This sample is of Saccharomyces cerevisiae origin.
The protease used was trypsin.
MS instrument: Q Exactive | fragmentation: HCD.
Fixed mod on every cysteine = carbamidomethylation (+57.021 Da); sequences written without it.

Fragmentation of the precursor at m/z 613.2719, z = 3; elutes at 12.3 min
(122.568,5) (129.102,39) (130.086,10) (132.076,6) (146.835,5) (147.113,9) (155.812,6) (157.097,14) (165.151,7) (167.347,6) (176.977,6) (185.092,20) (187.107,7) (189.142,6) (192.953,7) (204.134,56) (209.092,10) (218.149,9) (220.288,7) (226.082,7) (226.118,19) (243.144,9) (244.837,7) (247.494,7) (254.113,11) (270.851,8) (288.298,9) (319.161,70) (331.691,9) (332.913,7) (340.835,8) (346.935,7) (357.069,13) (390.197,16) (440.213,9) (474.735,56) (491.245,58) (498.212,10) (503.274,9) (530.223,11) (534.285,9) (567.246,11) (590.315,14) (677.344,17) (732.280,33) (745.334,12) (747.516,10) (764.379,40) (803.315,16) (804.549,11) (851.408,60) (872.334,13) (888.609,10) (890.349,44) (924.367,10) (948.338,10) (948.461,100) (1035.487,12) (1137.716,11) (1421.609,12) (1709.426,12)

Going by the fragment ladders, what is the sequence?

Precursor neutral mass is 1836.794 Da (m/z 613.2719, charge state 3+).

y ladder, starting at 19.018 for water plus a proton, read from the C-terminus:
y1 147.113: +128.095 = K
y2 204.134: +57.021 = G
y3 319.161: +115.027 = a gap consistent with D
y4 390.197: +71.036 = A
y5 491.245: +101.048 = T
y6 590.315: +99.070 = V
y7 677.344: +87.029 = S
y8 764.379: +87.035 = S
y9 851.408: +87.029 = S
y10 948.461: +97.053 = P
y11 1035.487: +87.026 = S
Mass difference, last y ion to MH+: 802.31 = a gap, left open

From a start of one proton (1.007), the b ions read from the N-terminal end:
b2 243.144: +242.137 = tentatively E + L/I, or K + N, order unknown
b? 530.223: +287.079 = a gap, left open
b? 732.280: +202.057 = tentatively D + S, order unknown
b? 803.315: +71.035 = A
b? 890.349: +87.034 = S

Sequence with mass gaps: <gap 242.137><gap 287.079><gap 202.057>ASPSSSVTA<gap 115.027>GK.

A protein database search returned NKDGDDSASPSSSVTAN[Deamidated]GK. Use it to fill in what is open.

242.137: NK, 242.138 by calculation
287.079: DGD, 287.075 by calculation
202.057: DS, 202.059 by calculation
115.027: N[Deamidated], 115.027 by calculation
The peptide's calculated mass is 1836.797 Da.

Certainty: very strong, 99%
Peak assignments:
- y1-18, 129.102
- y1-17, 130.086
- y1, 147.113
- internal SP-28, 157.097
- internal SP, 185.092
- y2-17, 187.107
- y2, 204.134
- b2-17, 226.118
- b2, 243.144
- y3, 319.161
- y4, 390.197
- y10^2, 474.735
- y5, 491.245
- b5, 530.223
- y6, 590.315
- y7, 677.344
- b7, 732.280
- y8, 764.379
- b8, 803.315
- y9, 851.408
- b9-18, 872.334
- b9, 890.349
- y10, 948.461
- y11, 1035.487